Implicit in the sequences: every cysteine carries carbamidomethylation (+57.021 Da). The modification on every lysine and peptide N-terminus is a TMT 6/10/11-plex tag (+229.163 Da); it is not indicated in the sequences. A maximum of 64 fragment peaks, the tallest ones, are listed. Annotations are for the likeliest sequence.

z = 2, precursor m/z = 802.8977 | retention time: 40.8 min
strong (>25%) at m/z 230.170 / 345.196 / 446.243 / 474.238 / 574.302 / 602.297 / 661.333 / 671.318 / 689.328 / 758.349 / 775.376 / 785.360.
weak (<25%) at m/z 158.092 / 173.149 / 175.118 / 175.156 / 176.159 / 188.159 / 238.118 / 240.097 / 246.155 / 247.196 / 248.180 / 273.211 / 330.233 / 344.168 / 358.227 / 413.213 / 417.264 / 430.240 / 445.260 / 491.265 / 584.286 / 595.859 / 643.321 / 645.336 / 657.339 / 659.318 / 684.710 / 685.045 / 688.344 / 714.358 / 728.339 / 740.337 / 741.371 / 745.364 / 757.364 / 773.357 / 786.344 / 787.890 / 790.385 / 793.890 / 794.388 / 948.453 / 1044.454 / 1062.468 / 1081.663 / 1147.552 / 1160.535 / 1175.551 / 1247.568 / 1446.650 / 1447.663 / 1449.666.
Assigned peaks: y1-NH3 = 158.092 | y1 = 175.118 | whole tag = 230.170 | y2 = 246.155 | a1 = 330.233 | b1 = 358.227 | y4-NH3 = 413.213 | a2 = 417.264 | y4 = 430.240 | b2 = 445.260 | b4 = 657.339 | b5 = 714.358 | y7-NH3 = 773.357 | y7 = 790.385 | precursor-H2O++ = 793.890 | precursor-NH3++ = 794.388 | y9 = 948.453 | b8-H2O = 1044.454 | b8 = 1062.468 | a9 = 1147.552 | y11 = 1160.535 | b9 = 1175.551 | y12 = 1247.568
Likeliest peptide: QSPDGTCSLPSAR (confidence 0.90)
Calculated monoisotopic mass: 1603.7827 Da
Matched intensity: 21%
Protein match: Leucyl-cystinyl aminopeptidase (Lnpep, Q8C129)
Species: Mus musculus
Observed mass: 1603.781 Da
Residues whose order the peaks leave open: P3-D4, C7-S8, P10-S11

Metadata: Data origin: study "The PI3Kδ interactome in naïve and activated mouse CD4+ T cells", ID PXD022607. This sample is of Mus musculus origin. Sample details: material: CD4+ T cell blasts; extract: streptavidin affinity purification; mixed: p110δ-AviTag vs control pull-down, unstimulated vs TCR-stimulated. Protease for the digest: trypsin. Run on Q Exactive Plus, fragmented with HCD.